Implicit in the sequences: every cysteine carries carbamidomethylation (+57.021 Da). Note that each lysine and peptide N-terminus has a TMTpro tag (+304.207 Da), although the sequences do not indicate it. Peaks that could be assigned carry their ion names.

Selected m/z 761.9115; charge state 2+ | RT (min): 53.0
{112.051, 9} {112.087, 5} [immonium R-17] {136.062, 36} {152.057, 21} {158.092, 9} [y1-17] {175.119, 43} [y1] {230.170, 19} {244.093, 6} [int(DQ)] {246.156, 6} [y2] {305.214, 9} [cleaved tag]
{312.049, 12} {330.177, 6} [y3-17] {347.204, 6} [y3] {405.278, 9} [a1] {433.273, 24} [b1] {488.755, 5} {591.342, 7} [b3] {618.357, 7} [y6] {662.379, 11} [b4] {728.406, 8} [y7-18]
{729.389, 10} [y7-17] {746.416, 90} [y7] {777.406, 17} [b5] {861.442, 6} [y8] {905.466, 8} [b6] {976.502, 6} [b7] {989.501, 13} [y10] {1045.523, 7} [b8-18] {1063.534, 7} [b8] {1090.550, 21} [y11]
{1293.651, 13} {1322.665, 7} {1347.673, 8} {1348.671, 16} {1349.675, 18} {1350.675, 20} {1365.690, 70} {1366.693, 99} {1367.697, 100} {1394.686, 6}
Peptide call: QTGADQASITAR
Estimated probability: 99%
Molecular formula: C56[13C]7H108N18[15N]2O23; Explained intensity: 43%; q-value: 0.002; Protein: Diablo IAP-binding mitochondrial protein (DIABLO, Q9NR28); Protein's organism: Homo sapiens; Measured neutral mass: 1521.808 Da

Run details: Source species: Homo sapiens. Digestion of the proteins employed trypsin. The spectra come from Orbitrap Exploris 480, and fragmentation was by HCD.